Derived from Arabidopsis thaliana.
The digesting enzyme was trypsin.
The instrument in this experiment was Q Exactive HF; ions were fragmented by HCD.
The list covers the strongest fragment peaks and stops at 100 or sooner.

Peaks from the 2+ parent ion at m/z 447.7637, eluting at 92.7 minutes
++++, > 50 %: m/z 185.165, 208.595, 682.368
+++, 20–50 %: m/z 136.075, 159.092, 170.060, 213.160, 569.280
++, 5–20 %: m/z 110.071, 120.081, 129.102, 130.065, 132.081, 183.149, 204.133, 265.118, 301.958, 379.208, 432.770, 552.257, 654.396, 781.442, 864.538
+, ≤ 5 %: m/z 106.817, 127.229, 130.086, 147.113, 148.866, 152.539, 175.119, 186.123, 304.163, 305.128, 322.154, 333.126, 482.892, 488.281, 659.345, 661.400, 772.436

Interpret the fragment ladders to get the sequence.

The precursor sits at m/z 447.7637 with charge 2+, so the neutral mass is 893.513 Da.

y series from the C-terminal end, starting value H2O + H+ (19.018):
y1 175.119: +156.101 = R
y3 379.208: +204.089 = possibly F + G (order not shown)
y4 569.280: +190.072 = W(+3.99)
y5 682.368: +113.088 = L/I
y6 781.442: +99.074 = V
Beyond the last y ion, up to the whole peptide (MH+): 113.08 = L/I

Partial sequence: LVLW[Trp->Kynurenin][gap 204.089]R. L is written for L/I.

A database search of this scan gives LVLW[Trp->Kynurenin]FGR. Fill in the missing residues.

204.089 = FG (calculated 204.090)
The whole peptide comes to 893.512 Da, against 893.513 measured.

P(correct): 90%
Assignments: 682.368 (y5), 185.165 (a2), 213.160 (b2), 159.092 (imm W), 569.280 (y4), 379.208 (y3), 120.081 (imm F), 781.442 (y6), 552.257 (y4-NH3), 175.119 (y1), 304.163 (LW[Trp->Kynurenin] internal)